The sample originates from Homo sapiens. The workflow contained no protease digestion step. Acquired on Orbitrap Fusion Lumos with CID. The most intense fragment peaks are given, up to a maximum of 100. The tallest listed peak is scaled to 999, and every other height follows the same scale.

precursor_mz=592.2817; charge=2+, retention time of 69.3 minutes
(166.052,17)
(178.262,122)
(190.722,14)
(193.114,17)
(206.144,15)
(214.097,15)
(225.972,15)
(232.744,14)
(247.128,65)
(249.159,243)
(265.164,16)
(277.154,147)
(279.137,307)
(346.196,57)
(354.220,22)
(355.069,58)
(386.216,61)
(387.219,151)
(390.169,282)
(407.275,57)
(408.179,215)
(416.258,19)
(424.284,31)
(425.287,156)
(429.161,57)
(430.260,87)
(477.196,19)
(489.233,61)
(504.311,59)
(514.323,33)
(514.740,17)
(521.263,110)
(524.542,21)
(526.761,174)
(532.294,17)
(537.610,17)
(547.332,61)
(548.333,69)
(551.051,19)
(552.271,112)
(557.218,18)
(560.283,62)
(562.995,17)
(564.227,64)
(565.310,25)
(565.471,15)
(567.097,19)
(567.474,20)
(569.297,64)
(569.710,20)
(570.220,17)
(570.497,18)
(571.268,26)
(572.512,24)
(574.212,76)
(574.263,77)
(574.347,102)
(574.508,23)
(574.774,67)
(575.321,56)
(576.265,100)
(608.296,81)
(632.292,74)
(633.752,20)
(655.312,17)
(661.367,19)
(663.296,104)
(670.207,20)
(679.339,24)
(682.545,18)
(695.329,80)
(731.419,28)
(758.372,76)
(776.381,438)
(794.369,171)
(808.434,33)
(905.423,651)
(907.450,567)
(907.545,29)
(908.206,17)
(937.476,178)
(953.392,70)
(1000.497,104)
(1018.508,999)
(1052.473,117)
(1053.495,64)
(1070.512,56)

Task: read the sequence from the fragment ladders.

Precursor m/z 592.2817 at 2+ works out to 1182.549 Da neutral mass.

y series, C-terminal end first, starting from the mass of water plus a proton (19.018):
y1 166.052: +147.034 = M(+15.99)
y2 279.137: +113.085 = L/I
y3 408.179: +129.042 = E
y4 521.263: +113.084 = L/I
y5 608.296: +87.033 = S
y6 695.329: +87.033 = S
Going from the last y ion to the whole peptide (MH+): 488.23 = residues not identified by this step

b ladder as read from the N-terminus, with a proton (1.007) as the base:
b 489.233: +488.226 = residues not identified by this step
b 576.265: +87.032 = S
b 663.296: +87.031 = S
b 776.381: +113.085 = L/I
b 905.423: +129.042 = E
b 1018.508: +113.085 = L/I
From the last b ion up to MH+ less water: 147.04 = M(+15.99)

These steps get as far as [gap 488.226]SSLELM[Oxidation], leaving the gaps open. I and L are not distinguished.

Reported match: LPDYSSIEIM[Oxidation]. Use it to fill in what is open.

- LPDY: calculated 488.227, observed 488.226
The peptide's calculated mass is 1182.548 Da.

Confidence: 0.99
Fragment matches: 166.052 is y(1), 279.137 is y(2), 390.169 is y(3)-H2O, 408.179 is y(3), 489.233 is b(4), 521.263 is y(4), 560.283 is precursor-CH4SO^2+, 576.265 is b(5), 608.296 is y(5), 663.296 is b(6), 695.329 is y(6), 758.372 is b(7)-H2O, 776.381 is b(7), 905.423 is b(8), 1000.497 is b(9)-H2O, 1018.508 is b(9)
Probable co-eluting peptide: IYIDRFEDL, charge 2, m/z 592.30; its peaks: 247.128 is y(2), 277.154 is b(2), 661.367 is b(5), 679.339 is y(5), 794.369 is y(6), 808.434 is b(6), 907.450 is y(7), 937.476 is b(7), 1070.512 is y(8)